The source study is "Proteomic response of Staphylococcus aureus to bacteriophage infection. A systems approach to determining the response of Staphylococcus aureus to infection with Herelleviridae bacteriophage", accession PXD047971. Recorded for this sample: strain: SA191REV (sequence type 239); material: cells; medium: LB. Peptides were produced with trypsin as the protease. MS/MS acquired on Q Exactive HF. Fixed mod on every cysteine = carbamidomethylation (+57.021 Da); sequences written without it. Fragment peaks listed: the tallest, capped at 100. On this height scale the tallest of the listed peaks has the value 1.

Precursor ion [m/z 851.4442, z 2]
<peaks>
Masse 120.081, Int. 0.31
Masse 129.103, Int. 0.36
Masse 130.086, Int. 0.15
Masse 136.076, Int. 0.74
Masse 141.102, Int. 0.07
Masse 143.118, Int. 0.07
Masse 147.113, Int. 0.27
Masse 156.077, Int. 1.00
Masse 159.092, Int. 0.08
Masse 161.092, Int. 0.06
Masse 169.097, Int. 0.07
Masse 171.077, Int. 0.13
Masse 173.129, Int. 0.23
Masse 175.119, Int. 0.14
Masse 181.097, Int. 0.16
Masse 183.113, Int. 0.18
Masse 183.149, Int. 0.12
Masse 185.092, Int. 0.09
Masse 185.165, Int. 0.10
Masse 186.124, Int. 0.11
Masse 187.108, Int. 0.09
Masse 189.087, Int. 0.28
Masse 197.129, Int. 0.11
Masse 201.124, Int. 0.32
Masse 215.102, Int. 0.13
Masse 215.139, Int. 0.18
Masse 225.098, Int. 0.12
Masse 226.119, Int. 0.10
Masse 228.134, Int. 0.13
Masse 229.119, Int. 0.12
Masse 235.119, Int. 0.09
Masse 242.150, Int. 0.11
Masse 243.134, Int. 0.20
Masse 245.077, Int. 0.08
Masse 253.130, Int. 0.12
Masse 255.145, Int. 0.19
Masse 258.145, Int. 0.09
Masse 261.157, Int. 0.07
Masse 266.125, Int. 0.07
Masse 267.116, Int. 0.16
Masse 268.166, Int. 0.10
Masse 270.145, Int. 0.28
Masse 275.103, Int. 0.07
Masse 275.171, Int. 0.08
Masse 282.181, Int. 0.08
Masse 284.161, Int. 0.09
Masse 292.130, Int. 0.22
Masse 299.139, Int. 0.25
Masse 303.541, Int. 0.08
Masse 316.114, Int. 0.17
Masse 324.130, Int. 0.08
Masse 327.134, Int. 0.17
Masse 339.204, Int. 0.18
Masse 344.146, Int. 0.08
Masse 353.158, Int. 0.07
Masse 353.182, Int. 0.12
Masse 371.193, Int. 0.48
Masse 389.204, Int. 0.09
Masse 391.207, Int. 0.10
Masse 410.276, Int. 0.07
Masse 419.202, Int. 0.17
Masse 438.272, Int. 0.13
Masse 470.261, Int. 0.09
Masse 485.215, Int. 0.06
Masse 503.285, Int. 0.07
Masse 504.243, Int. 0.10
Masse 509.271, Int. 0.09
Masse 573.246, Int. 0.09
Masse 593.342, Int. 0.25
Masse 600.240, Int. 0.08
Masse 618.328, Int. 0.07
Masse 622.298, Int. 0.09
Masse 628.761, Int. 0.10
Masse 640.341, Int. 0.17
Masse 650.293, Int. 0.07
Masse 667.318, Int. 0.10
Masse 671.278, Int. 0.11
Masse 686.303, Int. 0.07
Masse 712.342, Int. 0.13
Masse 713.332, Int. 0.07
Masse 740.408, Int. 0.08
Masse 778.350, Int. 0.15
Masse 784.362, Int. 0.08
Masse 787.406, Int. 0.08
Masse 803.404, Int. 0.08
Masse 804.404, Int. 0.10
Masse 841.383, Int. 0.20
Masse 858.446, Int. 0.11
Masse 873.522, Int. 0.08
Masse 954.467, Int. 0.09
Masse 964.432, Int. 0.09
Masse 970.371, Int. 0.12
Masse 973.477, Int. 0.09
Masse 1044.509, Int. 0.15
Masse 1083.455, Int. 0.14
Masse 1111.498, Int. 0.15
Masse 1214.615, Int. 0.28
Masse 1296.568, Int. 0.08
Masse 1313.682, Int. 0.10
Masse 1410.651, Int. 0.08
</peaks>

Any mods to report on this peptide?
No modification to report.

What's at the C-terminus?
Residue: lysine (K).

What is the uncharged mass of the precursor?
Mass (neutral) 1700.874 Da, computed as (m/z − 1.00728) × 2.

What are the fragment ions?
147.11 (y1); 261.16 (y2); 503.29 (y4); 640.34 (y5); 787.41 (y6); 858.45 (y7); 973.48 (y8); 1044.51 (y9); 1214.62 (y11); 1313.68 (y12); 189.09 (b2); 389.20 (b4); 129.10 (y1-H2O); 130.09 (y1-NH3); 171.08 (b2-H2O); 270.15 (b3-H2O); 371.19 (b4-H2O); 470.26 (b5-H2O); 161.09 (a2); 242.15 (GLA internal); 258.15 (TVG internal); 485.22 (AFHE internal); 120.08 (imm F)

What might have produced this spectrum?
STVTVGLADAFHELNK (firm, 99%)